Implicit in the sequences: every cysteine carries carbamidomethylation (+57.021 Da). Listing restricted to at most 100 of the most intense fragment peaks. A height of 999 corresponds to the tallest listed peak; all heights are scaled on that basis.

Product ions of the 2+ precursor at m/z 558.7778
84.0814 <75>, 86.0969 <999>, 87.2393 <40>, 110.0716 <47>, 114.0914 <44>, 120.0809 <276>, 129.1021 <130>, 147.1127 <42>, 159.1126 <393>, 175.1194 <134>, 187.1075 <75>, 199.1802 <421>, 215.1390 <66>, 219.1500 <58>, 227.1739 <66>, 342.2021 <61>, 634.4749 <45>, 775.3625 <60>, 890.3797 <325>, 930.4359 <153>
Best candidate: LLDLEDENR
Probability correct: 90%
Calculated mass: 1115.5459 Da | Precursor mass error: -4.3 ppm | Bonds covered: 3 of 8 | Neutral mass: 1115.541 Da | Order not fixed by the main ion series: L4-N8
Marked peaks: y1 +R 175.1194; y6 775.3625; y7 +D 890.3797; b2 +LL 227.1739; b3 +D 342.2021; a2 199.1802; imm. L/I 86.0969

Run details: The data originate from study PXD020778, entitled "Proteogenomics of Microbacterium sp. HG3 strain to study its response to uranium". The sample was prepared from Microbacterium sp. The sample: strain: HG3. enzyme=trypsin. Spectra from Q Exactive HF.